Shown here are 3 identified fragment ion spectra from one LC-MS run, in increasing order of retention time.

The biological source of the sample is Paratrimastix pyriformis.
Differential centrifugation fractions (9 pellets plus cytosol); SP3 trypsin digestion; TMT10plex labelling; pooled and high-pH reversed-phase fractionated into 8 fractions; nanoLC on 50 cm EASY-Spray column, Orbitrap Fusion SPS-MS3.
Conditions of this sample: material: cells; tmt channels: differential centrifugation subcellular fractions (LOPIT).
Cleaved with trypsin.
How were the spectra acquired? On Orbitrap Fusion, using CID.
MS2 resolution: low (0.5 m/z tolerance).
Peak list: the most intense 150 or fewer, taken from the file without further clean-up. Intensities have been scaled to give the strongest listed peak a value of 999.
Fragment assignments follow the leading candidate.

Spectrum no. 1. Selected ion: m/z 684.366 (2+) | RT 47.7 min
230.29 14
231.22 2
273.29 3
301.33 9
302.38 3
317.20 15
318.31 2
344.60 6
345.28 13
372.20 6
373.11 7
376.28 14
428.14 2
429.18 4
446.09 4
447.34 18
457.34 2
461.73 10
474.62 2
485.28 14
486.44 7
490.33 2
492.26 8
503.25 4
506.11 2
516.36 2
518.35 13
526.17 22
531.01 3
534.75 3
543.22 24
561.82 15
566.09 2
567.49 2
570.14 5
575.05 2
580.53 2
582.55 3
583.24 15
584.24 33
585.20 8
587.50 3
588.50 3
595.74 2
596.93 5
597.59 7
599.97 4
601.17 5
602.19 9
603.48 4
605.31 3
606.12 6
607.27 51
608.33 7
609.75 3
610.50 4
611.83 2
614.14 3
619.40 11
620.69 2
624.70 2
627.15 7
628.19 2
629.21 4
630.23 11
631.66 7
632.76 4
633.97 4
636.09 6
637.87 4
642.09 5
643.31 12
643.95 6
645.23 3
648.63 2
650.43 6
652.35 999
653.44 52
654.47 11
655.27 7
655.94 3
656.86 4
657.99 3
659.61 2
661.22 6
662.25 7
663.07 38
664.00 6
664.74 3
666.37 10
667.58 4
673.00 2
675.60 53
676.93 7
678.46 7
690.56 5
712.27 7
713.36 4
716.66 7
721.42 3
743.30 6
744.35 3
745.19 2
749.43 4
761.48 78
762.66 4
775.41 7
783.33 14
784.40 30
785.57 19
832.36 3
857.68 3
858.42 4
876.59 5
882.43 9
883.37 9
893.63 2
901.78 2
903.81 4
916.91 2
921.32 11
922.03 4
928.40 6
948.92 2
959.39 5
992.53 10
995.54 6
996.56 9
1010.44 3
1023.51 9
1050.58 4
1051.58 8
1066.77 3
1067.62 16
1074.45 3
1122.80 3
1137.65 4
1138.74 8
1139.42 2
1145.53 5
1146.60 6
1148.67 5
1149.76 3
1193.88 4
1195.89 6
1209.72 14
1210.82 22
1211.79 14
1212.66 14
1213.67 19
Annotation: y6 761.48, b3 607.27, prec-H2O²⁺ 675.60, b3 iso1 608.33, y6 iso1 762.66
Assignment: [TMT6plex]-DM[Oxidation]DAATAAK[TMT6plex], probability 90%

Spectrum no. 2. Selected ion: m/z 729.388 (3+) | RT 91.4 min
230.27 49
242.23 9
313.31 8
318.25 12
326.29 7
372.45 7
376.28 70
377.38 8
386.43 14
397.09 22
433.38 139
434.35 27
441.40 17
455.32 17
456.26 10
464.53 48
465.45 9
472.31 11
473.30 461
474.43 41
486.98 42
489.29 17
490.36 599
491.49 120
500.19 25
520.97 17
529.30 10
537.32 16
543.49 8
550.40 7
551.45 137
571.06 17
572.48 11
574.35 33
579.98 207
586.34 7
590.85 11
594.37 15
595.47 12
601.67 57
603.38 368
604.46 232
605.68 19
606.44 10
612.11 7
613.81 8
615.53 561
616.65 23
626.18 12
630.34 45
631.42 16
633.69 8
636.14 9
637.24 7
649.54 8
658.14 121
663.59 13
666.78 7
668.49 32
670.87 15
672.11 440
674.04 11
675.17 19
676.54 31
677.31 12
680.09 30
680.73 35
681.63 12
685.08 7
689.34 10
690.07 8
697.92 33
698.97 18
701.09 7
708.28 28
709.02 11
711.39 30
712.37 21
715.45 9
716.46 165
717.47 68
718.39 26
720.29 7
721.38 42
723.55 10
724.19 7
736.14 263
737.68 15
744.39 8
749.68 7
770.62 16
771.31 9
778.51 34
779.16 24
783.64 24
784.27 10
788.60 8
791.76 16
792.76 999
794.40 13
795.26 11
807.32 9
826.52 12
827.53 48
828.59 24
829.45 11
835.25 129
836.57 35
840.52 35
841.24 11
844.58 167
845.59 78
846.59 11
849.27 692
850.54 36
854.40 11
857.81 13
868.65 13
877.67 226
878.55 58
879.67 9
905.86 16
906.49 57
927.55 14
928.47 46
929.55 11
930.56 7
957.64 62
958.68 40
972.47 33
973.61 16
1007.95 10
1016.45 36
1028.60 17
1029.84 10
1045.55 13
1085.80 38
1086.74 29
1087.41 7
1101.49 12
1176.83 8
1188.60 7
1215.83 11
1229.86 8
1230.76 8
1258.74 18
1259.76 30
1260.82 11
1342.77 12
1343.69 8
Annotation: y1 376.28, y2 433.38, y3 490.36, y4 603.38, y5 716.46, y6 844.58, y7 957.64, y9 1085.80, y11²⁺ 676.54, b5 835.25, b6 972.47, b7²⁺ 551.45, b8²⁺ 579.98, b9²⁺ 615.53, b10²⁺ 672.11, b11²⁺ 736.14, b12²⁺ 792.76, b14²⁺ 877.67, y3-NH3 473.30, y6-NH3 827.53, b13²⁺ or y14²⁺ 849.27, y1 iso1 377.38, y2 iso1 434.35, y3-NH3 iso1 474.43, y3 iso1 491.49, y5 iso1 717.47, y6-NH3 iso1 828.59, y6 iso1 845.59, y7 iso1 958.68, b6 iso1 973.61, y9 iso1 1086.74
Assignment: [TMT6plex]-C[Carbamidomethyl]VDAC[Carbamidomethyl]HEGAIQLIGGK[TMT6plex], probability 99%

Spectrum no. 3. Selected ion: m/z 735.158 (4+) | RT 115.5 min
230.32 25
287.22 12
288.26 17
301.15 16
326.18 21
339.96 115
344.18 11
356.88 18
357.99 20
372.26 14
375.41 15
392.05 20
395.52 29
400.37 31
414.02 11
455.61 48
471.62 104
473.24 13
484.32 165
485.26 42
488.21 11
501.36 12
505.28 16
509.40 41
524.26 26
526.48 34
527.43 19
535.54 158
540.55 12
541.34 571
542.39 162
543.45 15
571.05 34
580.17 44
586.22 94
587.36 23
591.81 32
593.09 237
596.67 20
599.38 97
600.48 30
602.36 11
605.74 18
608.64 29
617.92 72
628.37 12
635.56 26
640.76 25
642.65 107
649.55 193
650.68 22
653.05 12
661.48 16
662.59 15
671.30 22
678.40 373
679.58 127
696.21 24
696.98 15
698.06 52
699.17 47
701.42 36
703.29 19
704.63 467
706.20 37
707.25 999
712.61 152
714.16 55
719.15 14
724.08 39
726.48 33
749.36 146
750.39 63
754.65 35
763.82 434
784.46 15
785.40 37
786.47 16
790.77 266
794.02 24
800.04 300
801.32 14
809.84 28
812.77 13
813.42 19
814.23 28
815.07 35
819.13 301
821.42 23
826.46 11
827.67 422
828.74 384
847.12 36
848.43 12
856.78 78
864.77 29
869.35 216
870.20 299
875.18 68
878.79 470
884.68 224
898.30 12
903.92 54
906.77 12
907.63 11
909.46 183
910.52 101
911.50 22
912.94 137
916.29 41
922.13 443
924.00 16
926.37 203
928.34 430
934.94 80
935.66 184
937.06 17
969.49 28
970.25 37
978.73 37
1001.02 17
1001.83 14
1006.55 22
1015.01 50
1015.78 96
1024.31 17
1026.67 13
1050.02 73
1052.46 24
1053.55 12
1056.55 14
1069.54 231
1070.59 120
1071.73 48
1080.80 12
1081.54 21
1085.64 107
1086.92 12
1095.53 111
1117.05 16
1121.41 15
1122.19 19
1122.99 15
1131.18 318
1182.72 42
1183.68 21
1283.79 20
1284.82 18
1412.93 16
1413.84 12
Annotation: y4 484.32, y5 541.34, y6 678.40, y6²⁺ 339.96, y7 749.36, y8 909.46, y9 1069.54, y9²⁺ 535.54, y10 1182.72, y10²⁺ 591.81, y11²⁺ 642.65, y12³⁺ 471.62, y16³⁺ 704.63, b2 400.37, b4 599.38, b7²⁺ 593.09, b8²⁺ 649.55, b12²⁺ 878.79, b13²⁺ 934.94, b15²⁺ 1095.53, b17³⁺ 800.04, b21³⁺ 922.13, y9-NH3 1052.46, y12²⁺ or b9²⁺ 707.25, y13²⁺ or b10²⁺ 763.82, b11-H2O²⁺ or b18³⁺ 819.13, b6 or b11²⁺ 827.67, y4 iso1 485.26, y5 iso1 542.39, b4 iso1 600.48, y6 iso1 679.58, y7 iso1 750.39, y8 iso1 910.52, y9-NH3 iso1 1053.55, y9 iso1 1070.59, y10 iso1 1183.68
Assignment: [TMT6plex]-GLAQLDK[TMT6plex]LDIETIC[Carbamidomethyl]C[Carbamidomethyl]AHGPVIR, probability 99%